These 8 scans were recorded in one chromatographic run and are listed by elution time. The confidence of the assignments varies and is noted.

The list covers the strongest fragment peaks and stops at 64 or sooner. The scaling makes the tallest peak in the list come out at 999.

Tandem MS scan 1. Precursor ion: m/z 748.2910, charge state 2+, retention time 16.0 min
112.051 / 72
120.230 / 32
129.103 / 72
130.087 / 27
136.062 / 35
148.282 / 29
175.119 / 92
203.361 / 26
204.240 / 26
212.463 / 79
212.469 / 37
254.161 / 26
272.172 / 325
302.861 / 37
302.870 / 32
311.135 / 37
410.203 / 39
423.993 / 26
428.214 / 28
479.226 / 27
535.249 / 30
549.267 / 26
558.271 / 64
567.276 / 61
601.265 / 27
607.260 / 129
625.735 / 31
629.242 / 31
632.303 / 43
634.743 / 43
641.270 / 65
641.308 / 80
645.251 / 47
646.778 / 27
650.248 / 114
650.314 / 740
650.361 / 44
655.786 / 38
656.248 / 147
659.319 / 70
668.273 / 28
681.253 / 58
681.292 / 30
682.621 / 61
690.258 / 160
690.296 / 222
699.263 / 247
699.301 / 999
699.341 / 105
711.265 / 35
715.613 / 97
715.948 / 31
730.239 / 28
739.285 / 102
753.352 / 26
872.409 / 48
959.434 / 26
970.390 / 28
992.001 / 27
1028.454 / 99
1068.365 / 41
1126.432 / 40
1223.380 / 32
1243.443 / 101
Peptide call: SPGSVSTHHS[+79.9663]S[+79.9663]PR (confident)
PTMs: phosphorylation on S10 and phosphorylation on S11
Chemical formula: C54H88N20O26P2
Calculated monoisotopic mass: 1494.5654 Da
Share of listed intensity explained: 39%
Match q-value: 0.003
Species: Homo sapiens
Observed mass: 1494.567 Da
Annotated peaks:
699.301  p-H3PO4^2
272.172  y(2)
656.248  y(11)^2
607.260  y(11)-H3PO4^2
739.285  p-H2O^2
175.119  y(1)
872.409  b(9)-H2O
645.251  y(5)-H3PO4
1068.365  y(8)
1126.432  b(11)-H3PO4
410.203  b(5)-H2O
655.786  y(12)-H3PO4^2
311.135  b(4)-H2O
428.214  b(5)
970.390  y(8)-H3PO4
254.161  y(2)-H2O
753.352  b(8)
959.434  b(10)-H3PO4

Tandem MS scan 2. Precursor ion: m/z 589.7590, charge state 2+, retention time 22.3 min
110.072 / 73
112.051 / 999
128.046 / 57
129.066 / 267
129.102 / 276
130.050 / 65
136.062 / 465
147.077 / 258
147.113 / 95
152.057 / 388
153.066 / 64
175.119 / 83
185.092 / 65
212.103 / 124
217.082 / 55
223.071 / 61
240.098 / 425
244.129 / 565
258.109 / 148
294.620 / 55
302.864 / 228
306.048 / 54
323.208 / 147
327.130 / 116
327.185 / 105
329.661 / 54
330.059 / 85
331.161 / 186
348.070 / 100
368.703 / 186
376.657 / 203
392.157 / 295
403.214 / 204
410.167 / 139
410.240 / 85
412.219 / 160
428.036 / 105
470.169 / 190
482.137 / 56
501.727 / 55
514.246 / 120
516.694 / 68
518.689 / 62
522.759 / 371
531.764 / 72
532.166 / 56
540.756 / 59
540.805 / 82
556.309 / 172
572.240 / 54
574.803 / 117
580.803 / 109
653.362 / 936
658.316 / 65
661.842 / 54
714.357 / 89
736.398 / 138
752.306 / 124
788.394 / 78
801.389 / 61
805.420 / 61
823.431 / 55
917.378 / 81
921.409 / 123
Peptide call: EQST[+79.9663]PPKSPQ (confident)
PTMs: phosphorylation on T4
Chemical formula: C46H76N13O21P
Calculated monoisotopic mass: 1177.5016 Da
Share of listed intensity explained: 40%
Species: Homo sapiens
Observed mass: 1177.503 Da
Annotated peaks:
653.362  y(6)
244.129  y(2)
240.098  b(2)-H2O
129.066  y(1)-H2O
147.077  y(1)
331.161  y(3)
368.703  y(7)-H3PO4^2
556.309  y(5)
412.219  y(8)-H3PO4^2
258.109  b(2)
323.208  PPK internal
736.398  y(7)-H3PO4
921.409  y(8)
327.130  b(3)-H2O
327.185  y(6)^2
410.240  PPKS internal
917.378  b(8)-H2O
130.050  y(1)-NH3
823.431  y(8)-H3PO4

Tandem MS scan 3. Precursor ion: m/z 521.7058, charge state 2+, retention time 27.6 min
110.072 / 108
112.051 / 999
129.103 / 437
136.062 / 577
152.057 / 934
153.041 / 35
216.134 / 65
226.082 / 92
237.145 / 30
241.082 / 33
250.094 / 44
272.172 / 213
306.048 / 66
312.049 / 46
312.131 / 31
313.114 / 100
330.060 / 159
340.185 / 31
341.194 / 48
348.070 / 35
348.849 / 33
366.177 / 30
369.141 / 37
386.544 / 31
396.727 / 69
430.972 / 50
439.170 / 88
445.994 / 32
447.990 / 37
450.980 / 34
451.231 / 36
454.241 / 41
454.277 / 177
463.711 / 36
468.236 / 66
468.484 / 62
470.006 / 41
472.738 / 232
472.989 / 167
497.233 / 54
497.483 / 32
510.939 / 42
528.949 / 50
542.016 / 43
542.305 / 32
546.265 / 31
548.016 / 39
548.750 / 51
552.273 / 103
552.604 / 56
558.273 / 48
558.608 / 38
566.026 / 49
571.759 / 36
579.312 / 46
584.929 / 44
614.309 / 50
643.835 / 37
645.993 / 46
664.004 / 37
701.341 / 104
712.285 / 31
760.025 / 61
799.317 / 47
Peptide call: ENSC[+57.0215]LS[+79.9663]PR (fairly confident)
PTMs: carbamidomethylation on C4 and phosphorylation on S6
Chemical formula: C37H64N13O18PS
Calculated monoisotopic mass: 1041.3951 Da
Share of listed intensity explained: 14%
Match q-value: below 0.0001
Species: Homo sapiens
Observed mass: 1041.397 Da
Annotated peaks:
272.172  y(2)
454.277  y(4)-H3PO4
701.341  y(6)-H3PO4
313.114  b(3)-H2O
226.082  b(2)-H2O
439.170  y(3)
614.309  y(5)-H3PO4
341.194  y(3)-H3PO4
799.317  y(6)
712.285  y(5)

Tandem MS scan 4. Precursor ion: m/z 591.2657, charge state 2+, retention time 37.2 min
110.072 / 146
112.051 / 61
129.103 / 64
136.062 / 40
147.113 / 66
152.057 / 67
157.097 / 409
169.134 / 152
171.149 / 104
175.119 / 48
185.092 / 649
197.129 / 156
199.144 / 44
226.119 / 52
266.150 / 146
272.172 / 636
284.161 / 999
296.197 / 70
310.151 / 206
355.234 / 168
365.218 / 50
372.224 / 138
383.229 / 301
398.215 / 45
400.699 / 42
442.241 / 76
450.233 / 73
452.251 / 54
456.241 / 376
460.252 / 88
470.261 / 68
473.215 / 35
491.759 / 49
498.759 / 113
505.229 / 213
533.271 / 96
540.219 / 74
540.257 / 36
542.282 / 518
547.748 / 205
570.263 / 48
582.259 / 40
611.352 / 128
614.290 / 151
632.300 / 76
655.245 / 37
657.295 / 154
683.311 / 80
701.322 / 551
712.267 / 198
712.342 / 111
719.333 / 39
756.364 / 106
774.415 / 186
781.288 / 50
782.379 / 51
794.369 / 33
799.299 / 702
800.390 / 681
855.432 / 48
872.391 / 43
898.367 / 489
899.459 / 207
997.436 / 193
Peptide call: SPVVSGDTS[+79.9663]PR (fairly confident); else SPVVSGDT[+79.9663]SPR (doubtful)
PTMs: phosphorylation on S9
Chemical formula: C45H77N14O21P
Calculated monoisotopic mass: 1180.5125 Da
Share of listed intensity explained: 70%
Species: Homo sapiens
Observed mass: 1180.517 Da
Annotated peaks (best match):
284.161  b(3)
799.299  y(7)
800.390  y(8)-H3PO4
185.092  b(2)
272.172  y(2)
701.322  y(7)-H3PO4
898.367  y(8)
157.097  a(2)
383.229  b(4)
899.459  y(9)-H3PO4
547.748  y(10)^2
712.267  y(6)
997.436  y(9)
355.234  a(4)
197.129  PV internal
169.134  PV-CO internal
614.290  y(6)-H3PO4
266.150  b(3)-H2O
498.759  y(10)-H3PO4^2
171.149  VV-CO internal
442.241  y(4)-H3PO4
540.219  y(4)
450.233  y(9)-H3PO4^2
296.197  PVV internal
470.261  b(5)
452.251  b(5)-H2O
365.218  b(4)-H2O
781.288  y(7)-H2O
175.119  y(1)
199.144  VV internal
400.699  y(8)-H3PO4^2
582.259  p-H2O^2
655.245  y(5)

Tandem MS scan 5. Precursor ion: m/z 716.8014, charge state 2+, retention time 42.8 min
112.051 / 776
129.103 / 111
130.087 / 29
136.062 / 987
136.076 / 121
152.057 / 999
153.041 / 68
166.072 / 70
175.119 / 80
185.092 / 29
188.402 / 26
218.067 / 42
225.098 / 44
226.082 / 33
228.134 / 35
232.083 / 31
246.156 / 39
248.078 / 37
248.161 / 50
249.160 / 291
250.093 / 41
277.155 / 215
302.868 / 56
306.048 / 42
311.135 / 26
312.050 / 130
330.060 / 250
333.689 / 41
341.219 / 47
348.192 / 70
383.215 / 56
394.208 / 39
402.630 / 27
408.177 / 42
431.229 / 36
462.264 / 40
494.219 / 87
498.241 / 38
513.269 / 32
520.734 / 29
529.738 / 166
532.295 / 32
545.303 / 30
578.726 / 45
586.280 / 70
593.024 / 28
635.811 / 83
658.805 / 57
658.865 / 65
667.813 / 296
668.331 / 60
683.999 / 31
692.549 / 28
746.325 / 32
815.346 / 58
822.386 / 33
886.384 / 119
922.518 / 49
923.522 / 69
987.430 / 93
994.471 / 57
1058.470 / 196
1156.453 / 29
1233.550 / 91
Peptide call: YLATAS[+79.9663]TM[+15.9949]DHAR (fairly confident)
PTMs: phosphorylation on S6 and oxidation on M8
Chemical formula: C56H90N17O23PS
Calculated monoisotopic mass: 1431.5854 Da
Share of listed intensity explained: 31%
Species: Homo sapiens
Observed mass: 1431.588 Da
Annotated peaks:
667.813  p-H3PO4^2
249.160  a(2)
277.155  b(2)
1058.470  y(10)-H3PO4
529.738  y(10)-H3PO4^2
136.076  Imm-Y
886.384  y(8)-H3PO4
987.430  y(9)-H3PO4
494.219  y(9)-H3PO4^2
175.119  y(1)
348.192  b(3)
586.280  y(11)-H3PO4^2
815.346  y(7)-H3PO4
383.215  y(3)
578.726  y(10)^2
408.177  y(7)-H3PO4^2
246.156  y(2)
498.241  y(4)
431.229  b(4)-H2O
746.325  y(6)
1156.453  y(10)

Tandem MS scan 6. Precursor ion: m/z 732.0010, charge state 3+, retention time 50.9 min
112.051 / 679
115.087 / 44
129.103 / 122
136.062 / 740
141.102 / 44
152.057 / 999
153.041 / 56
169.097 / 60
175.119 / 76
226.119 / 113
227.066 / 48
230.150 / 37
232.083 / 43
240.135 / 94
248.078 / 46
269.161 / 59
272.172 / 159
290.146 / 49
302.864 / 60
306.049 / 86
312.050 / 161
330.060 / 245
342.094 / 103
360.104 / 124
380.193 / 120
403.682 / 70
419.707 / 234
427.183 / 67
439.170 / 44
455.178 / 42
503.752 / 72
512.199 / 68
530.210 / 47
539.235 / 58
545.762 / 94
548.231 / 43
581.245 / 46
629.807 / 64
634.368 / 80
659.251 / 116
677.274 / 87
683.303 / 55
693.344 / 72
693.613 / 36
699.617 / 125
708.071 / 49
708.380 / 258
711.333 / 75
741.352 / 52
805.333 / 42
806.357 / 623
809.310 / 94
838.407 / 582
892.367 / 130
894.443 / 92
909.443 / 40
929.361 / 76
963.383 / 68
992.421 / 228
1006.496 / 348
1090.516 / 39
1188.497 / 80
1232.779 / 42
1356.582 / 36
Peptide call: TKEGS[+79.9663]PEPGPQPAPSSASAYR (leaning); else T[+79.9663]KEGSPEPGPQPAPSSASAYR (doubtful)
Species: Homo sapiens
Observed mass: 2192.981 Da
Annotated peaks (best match):
838.407  y(8)
1006.496  y(10)
419.707  y(8)^2
380.193  PGPQ internal
545.762  b(11)-H3PO4^2
809.310  b(7)
1188.497  b(11)
175.119  y(1)
711.333  b(7)-H3PO4
693.344  y(14)^2
503.752  y(10)^2
963.383  b(9)
629.807  b(13)-H3PO4^2
741.352  y(7)
909.443  y(9)
1090.516  b(11)-H3PO4
230.150  b(2)
1356.582  b(13)

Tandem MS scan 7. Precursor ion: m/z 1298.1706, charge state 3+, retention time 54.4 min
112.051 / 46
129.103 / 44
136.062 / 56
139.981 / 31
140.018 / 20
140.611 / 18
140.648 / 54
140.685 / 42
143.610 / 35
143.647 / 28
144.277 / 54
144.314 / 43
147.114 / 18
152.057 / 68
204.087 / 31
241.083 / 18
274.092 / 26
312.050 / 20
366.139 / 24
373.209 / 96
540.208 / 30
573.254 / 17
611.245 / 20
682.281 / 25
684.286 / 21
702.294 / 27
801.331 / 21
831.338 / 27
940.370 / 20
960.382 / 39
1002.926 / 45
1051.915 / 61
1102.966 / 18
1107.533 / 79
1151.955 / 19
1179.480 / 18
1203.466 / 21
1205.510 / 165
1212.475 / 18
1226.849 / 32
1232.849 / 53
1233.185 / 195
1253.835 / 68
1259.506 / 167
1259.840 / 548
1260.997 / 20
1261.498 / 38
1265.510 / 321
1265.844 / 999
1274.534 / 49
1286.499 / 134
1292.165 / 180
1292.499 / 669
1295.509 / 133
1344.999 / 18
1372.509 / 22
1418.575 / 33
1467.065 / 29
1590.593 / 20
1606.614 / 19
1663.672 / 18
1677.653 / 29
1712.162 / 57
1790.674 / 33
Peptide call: EEEGKEEEGGEEEEAEGGEEETKS[+79.9663]PPAEEAAS[+79.9663]PEK (fairly confident)
PTMs: phosphorylation on S24 and phosphorylation on S32
Chemical formula: C150H232N38O79P2
Calculated monoisotopic mass: 3891.4780 Da
Share of listed intensity explained: 63%
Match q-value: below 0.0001
Species: Homo sapiens
Observed mass: 3891.490 Da
Annotated peaks:
1265.844  p-H3PO4^3 13C
1292.499  p-NH3^3
1265.510  p-H3PO4^3
1292.165  p-H2O^3
1205.510  y(11)
1295.509  b(24)-H3PO4^2
373.209  y(3)
1107.533  y(11)-H3PO4
1051.915  y(19)^2
1274.534  y(12)-H3PO4
1002.926  y(19)-H3PO4^2
129.103  y(1)-H2O
960.382  b(8)
1261.498  b(23)^2 13C
1790.674  b(16)
540.208  y(4)
1467.065  y(27)^2
831.338  b(7)
702.294  b(6)
682.281  y(6)
1372.509  y(12)
801.331  y(14)^2
684.286  b(6)-H2O
1203.466  b(11)
940.370  y(8)
611.245  y(5)
1590.593  b(14)
1260.997  b(23)^2
1151.955  y(21)^2
147.114  y(1)
1102.966  y(21)-H3PO4^2
241.083  b(2)-H2O
573.254  b(5)

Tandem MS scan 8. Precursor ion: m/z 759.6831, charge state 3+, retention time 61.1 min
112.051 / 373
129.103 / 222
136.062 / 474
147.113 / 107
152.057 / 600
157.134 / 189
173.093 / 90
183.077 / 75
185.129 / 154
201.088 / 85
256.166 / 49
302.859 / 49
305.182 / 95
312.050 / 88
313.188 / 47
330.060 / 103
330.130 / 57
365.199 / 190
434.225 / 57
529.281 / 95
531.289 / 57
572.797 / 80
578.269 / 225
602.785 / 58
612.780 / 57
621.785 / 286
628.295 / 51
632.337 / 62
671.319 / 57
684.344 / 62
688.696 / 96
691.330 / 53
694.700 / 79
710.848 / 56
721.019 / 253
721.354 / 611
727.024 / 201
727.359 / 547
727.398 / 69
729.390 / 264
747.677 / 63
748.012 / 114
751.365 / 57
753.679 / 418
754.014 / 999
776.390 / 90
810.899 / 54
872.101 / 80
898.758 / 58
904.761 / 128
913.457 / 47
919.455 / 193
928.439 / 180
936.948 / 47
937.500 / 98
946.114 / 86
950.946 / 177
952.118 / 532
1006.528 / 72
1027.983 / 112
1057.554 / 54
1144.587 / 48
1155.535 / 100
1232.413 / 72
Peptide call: EAETKS[+79.9663]PLVSPSKS[+79.9663]LEEGTK (leaning); else EAETKS[+79.9663]PLVSPS[+79.9663]KSLEEGTK (doubtful)
Species: Homo sapiens
Observed mass: 2276.027 Da
Annotated peaks (best match):
754.014  p-NH3^3
753.679  p-H2O^3
621.785  y(11)^2
578.269  y(10)^2
129.103  y(1)-H2O
727.024  p-H3PO4^3
147.113  y(1)
1155.535  y(10)
937.500  b(9)-H3PO4
305.182  y(3)
529.281  y(10)-H3PO4^2
776.390  y(14)^2
173.093  a(2)
201.088  b(2)
572.797  y(11)-H3PO4^2
183.077  b(2)-H2O
727.398  y(14)-H3PO4^2
434.225  y(4)
671.319  y(12)^2
330.130  b(3)
612.780  y(11)-H2O^2
1057.554  y(10)-H3PO4
810.899  y(15)-H3PO4^2
628.295  b(6)-H3PO4
1144.587  y(11)-H3PO4
313.188  PSK internal

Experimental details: The sample under study is from Homo sapiens. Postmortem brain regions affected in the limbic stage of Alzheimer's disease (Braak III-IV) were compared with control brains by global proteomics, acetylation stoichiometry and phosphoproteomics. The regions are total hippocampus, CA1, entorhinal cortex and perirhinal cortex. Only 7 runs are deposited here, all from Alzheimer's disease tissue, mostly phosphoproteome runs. Sample details: material: brain tissue, entorhinal cortex; clinical group: Alzheimer's disease (Braak stage III-IV); extract: Fe(III)-IMAC phosphopeptide enrichment. The peptides result from digestion with trypsin. For these measurements the instrument was Q Exactive HF and fragmentation was done by HCD.